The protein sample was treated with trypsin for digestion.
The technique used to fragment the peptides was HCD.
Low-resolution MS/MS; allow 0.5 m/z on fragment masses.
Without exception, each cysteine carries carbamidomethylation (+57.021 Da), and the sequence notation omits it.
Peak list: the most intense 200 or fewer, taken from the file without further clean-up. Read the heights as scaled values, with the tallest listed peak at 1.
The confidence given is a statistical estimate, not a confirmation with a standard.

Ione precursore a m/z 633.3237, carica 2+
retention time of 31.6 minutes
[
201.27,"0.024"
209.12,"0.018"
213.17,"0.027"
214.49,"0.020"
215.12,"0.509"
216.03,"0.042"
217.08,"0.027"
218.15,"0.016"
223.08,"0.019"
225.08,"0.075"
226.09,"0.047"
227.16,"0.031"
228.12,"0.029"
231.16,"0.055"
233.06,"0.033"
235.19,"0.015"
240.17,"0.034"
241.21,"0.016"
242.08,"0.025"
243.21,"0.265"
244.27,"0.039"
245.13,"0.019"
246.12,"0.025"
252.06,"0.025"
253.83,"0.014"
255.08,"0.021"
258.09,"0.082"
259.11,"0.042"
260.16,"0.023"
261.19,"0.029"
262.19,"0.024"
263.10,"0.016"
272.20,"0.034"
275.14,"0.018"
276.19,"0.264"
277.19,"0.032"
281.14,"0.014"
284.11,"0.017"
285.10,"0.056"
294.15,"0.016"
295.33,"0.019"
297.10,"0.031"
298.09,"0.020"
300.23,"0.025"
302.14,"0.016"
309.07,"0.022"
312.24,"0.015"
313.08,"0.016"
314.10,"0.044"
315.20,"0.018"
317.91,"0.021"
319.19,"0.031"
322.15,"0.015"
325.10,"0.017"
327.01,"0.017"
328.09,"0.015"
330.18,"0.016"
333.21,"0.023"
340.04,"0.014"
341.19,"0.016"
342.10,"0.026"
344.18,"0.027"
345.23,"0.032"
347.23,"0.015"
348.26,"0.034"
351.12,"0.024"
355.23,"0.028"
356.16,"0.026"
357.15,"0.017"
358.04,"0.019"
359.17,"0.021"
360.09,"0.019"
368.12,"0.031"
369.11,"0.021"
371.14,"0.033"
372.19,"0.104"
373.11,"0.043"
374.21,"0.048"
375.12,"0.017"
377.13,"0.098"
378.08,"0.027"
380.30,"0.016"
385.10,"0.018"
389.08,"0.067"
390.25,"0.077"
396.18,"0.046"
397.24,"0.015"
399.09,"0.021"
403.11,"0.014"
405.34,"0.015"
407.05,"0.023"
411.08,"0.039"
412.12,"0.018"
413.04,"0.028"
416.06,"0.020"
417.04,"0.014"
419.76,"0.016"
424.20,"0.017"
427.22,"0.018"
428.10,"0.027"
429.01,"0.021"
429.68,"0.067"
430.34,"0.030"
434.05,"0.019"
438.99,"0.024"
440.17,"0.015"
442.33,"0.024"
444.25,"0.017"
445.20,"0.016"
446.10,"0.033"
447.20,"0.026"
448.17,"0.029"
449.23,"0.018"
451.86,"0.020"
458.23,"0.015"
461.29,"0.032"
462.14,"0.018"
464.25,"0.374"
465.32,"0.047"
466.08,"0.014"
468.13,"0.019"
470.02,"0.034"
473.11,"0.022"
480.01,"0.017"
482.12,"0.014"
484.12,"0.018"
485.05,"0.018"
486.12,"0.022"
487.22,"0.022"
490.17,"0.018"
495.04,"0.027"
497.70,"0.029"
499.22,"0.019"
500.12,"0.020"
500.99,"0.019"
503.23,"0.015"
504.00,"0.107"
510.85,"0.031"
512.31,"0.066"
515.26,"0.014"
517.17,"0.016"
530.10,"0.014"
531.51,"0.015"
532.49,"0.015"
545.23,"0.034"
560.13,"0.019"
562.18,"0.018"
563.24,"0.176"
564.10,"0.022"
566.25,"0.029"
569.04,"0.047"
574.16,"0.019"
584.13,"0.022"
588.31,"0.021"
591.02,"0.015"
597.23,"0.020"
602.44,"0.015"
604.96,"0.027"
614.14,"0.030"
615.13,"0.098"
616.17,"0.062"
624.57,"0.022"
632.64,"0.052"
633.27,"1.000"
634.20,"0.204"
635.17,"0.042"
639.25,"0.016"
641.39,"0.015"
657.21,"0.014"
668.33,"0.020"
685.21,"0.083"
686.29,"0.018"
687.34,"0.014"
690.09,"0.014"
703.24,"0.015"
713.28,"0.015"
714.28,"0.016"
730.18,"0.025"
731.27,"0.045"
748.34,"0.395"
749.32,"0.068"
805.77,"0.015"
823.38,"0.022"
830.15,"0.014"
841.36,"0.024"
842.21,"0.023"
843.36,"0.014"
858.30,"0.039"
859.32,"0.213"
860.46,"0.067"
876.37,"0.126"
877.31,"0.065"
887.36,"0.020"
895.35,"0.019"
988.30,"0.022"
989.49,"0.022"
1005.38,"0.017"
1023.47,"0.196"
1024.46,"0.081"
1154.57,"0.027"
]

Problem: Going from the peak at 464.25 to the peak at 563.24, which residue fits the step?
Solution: The separation is 98.99, consistent with valine (V) at residue mass 99.07.

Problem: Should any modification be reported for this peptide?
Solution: No reportable modification.

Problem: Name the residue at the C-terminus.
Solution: Lysine, written K.

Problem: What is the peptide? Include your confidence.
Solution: {"ELFQNAVSTEK": 0.99}

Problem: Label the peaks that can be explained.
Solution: a2 = 215.12 | y7 = 748.34 | y4 = 464.25 | b2 = 243.21 | y2 = 276.19 | y9 = 1023.47 | y5 = 563.24 | y8 = 876.37 | b3-H2O = 372.19 | y3 = 377.13 | b6-H2O = 685.21 | y2-H2O = 258.09 | y9 13C = 1024.46 | b3 = 390.25 | b2-H2O = 225.08 | y7 13C = 749.32 | y8-H2O^2 = 429.68 | y9^2 = 512.31 | y8 13C = 877.31 | y10^2 = 569.04 | y4 13C = 465.32 | y7-NH3 = 731.27 | y3 13C = 378.08 | y5 13C = 564.10

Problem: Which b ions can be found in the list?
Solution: b2 and b3.

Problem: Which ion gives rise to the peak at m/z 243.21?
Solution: The signal at m/z 243.21 corresponds to b2, namely the first 2 residues (EL), charge 1+.

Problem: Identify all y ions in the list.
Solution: y2, y3, y4, y5, y7, y8, y9 and y10.